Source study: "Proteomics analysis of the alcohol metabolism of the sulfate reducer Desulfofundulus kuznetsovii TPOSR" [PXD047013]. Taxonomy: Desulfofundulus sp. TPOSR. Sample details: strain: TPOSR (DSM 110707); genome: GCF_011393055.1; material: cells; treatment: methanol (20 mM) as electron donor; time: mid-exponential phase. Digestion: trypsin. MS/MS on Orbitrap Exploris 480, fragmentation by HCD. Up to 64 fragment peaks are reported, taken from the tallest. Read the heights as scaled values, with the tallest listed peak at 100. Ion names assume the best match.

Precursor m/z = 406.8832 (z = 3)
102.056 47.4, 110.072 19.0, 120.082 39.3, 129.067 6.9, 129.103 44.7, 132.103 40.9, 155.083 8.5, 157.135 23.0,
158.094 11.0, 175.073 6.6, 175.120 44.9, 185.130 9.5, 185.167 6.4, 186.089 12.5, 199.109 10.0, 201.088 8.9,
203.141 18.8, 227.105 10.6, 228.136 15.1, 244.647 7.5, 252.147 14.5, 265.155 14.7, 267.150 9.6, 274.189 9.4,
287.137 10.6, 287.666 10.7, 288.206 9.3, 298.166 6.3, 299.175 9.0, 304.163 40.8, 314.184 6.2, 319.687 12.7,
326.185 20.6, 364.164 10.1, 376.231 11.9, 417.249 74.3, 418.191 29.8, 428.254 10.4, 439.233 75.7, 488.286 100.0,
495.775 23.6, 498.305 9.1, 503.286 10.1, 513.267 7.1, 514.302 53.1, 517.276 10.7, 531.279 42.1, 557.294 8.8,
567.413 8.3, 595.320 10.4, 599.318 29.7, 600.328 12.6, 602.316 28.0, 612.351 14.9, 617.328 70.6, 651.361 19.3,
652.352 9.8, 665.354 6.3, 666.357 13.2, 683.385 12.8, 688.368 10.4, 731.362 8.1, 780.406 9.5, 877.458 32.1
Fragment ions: {"175.12": "y1 +R", "304.16": "y2 +E", "417.25": "y3 +L", "488.29": "y4 +A", "244.65": "y4 2+", "617.33": "y5 +E", "688.37": "y6 +A", "175.07": "b2 +SS", "418.19": "b4 +KD", "531.28": "b5 +I", "602.32": "b6 +A", "731.36": "b7 +E", "158.09": "y1-NH3", "287.14": "y2-NH3", "599.32": "y5-H2O", "557.29": "y10-H2O 2+", "201.09": "b4-NH3 2+", "513.27": "b5-H2O", "503.29": "a5", "157.14": "internal-IA-CO", "185.13": "internal-IA", "428.25": "internal-KDIA", "102.06": "imm. E"}
Best hit: SSKDIAEALER
Match confidence: 0.99
Mods: none | Theoretical neutral mass: 1217.6252 Da | Precursor mass error: +2.1 ppm | Share of listed intensity explained: 48% | Bonds covered: 8 of 10 | Protein: Large ribosomal subunit protein bL9 (rplI, A0A1M6D412) | Stretches of unproven order: K3-D4